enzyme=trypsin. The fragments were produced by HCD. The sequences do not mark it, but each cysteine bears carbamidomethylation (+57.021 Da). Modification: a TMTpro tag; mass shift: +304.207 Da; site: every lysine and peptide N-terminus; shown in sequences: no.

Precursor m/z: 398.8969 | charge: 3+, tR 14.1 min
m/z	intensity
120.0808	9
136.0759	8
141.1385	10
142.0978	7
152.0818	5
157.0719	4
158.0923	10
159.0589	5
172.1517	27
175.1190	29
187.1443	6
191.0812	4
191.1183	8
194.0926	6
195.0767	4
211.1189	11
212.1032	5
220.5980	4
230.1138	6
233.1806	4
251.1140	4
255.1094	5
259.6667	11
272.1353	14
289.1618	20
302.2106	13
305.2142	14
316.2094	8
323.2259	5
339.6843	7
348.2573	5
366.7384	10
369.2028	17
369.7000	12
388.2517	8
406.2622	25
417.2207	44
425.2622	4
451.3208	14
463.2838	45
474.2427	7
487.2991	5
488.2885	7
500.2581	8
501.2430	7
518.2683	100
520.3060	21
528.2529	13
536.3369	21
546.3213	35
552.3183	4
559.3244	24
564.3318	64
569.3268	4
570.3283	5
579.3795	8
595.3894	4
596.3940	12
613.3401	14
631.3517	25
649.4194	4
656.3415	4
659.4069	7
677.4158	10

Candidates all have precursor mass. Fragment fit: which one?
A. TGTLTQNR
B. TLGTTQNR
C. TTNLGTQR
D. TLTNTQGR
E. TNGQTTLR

A, sequence TGTLTQNR. b and y ions matched in the spectrum: 9 for A, 6 for B, 2 for C, 2 for D and 3 for E.

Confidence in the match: 0.99
Ions assigned: 158.0923 y1-17 | 175.1190 y1 | 212.1032 int TQ-18 | 230.1138 int TQ | 272.1353 y2-17 | 289.1618 y2 | 305.2142 tag ion | 406.2622 b1 | 417.2207 y3 | 463.2838 b2 | 500.2581 y4-18 | 501.2430 y4-17 | 518.2683 y4 | 536.3369 a3 | 546.3213 b3-18 | 564.3318 b3 | 613.3401 y5-18 | 631.3517 y5 | 649.4194 a4 | 659.4069 b4-18 | 677.4158 b4